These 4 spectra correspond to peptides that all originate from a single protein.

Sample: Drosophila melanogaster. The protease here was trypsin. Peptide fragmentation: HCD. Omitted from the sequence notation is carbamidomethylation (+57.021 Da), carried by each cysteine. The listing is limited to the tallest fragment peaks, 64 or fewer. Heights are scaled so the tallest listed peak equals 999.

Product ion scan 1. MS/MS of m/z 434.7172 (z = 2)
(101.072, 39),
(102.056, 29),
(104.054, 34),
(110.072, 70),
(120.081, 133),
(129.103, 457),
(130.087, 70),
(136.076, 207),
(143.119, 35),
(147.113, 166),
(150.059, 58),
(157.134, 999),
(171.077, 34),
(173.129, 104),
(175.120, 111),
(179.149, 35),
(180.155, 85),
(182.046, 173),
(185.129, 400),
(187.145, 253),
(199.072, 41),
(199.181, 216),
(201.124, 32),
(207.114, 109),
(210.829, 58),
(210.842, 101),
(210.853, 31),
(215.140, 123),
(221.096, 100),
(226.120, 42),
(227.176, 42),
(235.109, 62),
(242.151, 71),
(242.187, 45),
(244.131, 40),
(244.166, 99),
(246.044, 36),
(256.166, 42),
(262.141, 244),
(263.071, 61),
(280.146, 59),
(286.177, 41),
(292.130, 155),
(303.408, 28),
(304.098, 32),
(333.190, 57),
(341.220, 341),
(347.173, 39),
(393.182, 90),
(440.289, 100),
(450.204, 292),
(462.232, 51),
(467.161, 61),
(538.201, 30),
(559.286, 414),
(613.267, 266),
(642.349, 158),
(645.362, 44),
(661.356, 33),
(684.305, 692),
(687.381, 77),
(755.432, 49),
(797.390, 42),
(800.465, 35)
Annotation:
ion	m/z
y1 +K	147.113
y2 +D	262.141
y3 +M	393.182
y4 +G	450.204
y5 +Y	613.267
y6 +A	684.305
y7 +L	797.390
b2 +AL	185.129
b3 +A	256.166
y1-18	129.103
y1-17	130.087
y2-18	244.131
a2	157.134
AY-28 internal	207.114
AY internal	235.109
AYG internal	292.130
GMD internal	304.098
YGMD internal	467.161
imm M	104.054
imm Y	136.076
Best candidate: ALAYGMDK
Probability: 99%
Close rivals: none found

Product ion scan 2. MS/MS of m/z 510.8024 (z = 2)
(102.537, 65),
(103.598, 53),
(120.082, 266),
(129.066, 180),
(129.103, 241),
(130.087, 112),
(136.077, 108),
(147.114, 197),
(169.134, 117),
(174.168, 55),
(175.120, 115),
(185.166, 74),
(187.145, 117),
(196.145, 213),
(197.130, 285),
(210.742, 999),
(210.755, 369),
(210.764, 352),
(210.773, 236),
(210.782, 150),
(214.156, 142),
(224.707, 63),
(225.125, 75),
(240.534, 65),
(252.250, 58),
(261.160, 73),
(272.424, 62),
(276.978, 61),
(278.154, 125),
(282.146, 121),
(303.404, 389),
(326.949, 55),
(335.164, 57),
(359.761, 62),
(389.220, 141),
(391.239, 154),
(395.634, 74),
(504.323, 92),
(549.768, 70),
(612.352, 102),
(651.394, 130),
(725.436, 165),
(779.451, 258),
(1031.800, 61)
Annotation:
ion	m/z
y1 +K	147.114
y2 +M	278.154
y3 +L	391.239
y4 +I	504.323
y5 +F	651.394
y7 +GA	779.451
y1-18	129.103
y1-17	130.087
b2-17	225.125
b3-17	282.146
b6-18	612.352
b7-18	725.436
a2	214.156
IGAF internal	389.220
imm F	120.082
Best candidate: QIGAFILMK
Probability: 99%
Close rivals: none found

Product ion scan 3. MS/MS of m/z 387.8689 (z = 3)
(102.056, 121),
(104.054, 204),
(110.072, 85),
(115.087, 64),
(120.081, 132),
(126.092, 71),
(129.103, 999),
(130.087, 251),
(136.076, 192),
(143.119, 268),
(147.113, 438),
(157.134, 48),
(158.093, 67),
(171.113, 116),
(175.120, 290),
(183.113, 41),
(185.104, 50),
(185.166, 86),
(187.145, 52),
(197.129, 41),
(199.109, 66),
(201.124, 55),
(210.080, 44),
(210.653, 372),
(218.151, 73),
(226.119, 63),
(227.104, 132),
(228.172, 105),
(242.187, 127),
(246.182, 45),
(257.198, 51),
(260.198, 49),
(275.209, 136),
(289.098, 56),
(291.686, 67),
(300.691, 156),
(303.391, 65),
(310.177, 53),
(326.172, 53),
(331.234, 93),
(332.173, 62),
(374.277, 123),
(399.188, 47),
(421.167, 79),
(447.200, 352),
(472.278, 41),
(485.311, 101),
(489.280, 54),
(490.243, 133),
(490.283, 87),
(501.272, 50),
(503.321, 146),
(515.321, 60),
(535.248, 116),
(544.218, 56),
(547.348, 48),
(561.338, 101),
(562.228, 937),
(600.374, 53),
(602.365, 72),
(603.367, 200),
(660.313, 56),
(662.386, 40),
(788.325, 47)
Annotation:
ion	m/z
y1 +K	147.113
y2 +K	275.209
y3 +V	374.277
y4 +E	503.321
y5 +P	600.374
y5(2+)	300.691
b1 +[Formyl]-R	185.104
b2 +F	332.173
b3 +D	447.200
b4 +D	562.228
b6 +PE	788.325
y1-18	129.103
y1-17	130.087
y2-18	257.198
y4-18	485.311
y5-18(2+)	291.686
b4-18	544.218
PEV internal	326.172
imm E	102.056
imm F	120.081
Best candidate: [Formyl]-RFDDPEVKK
Probability: 85%
Close rivals: another sequence or form (15%)

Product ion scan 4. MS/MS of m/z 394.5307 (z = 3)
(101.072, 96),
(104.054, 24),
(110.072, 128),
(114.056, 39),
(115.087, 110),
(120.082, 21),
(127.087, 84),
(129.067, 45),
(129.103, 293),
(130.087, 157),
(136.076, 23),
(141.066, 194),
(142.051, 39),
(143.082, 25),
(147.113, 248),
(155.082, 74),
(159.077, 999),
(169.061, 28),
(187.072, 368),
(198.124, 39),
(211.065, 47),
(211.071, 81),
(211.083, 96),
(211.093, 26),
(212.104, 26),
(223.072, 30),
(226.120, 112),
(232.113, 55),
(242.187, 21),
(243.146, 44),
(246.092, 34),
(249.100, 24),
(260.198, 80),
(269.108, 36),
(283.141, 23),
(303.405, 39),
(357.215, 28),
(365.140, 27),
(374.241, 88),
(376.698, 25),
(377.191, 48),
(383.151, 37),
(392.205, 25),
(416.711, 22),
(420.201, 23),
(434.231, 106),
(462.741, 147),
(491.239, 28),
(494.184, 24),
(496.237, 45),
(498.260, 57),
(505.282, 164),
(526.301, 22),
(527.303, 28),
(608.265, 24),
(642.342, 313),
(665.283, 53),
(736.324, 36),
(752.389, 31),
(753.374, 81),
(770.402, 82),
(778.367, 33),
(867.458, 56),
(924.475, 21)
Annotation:
ion	m/z
y1 +K	147.113
y2 +L	260.198
y3 +N	374.241
y4 +M	505.282
y5 +H	642.342
y6 +Q	770.402
y7 +P	867.458
y7(2+)	434.231
y8 +G	924.475
y8(2+)	462.741
y9(2+) +A	498.260
b2 +DA	187.072
y1-18	129.103
y1-17	130.087
y2-18	242.187
y3-17	357.215
y6-17	753.374
y6-17(2+)	377.191
b2-18	169.061
a2	159.077
AA-28 internal	115.087
GP-28 internal	127.087
AG internal	129.067
AA internal	143.082
GP internal	155.082
PQ-28 internal	198.124
PQ internal	226.120
MN internal	246.092
HM internal	269.108
GPQ internal	283.141
HMN internal	383.151
GPQH internal	420.201
HMNL internal	496.237
PQHMN internal	608.265
imm Q	101.072
imm M	104.054
imm H	110.072
Best candidate: DAAGPQHMNLK
Probability: 99%
Close rivals: none found

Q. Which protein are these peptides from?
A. Heat shock 70 kDa protein cognate 5 (Hsc70-5, P29845).

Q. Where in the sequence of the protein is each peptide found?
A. RFDDPEVKK (126-134), QIGAFILMK (165-173), ALAYGMDK (227-234), DAAGPQHMNLK (335-345).

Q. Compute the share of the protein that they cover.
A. They cover 37 of 686 residues (5%).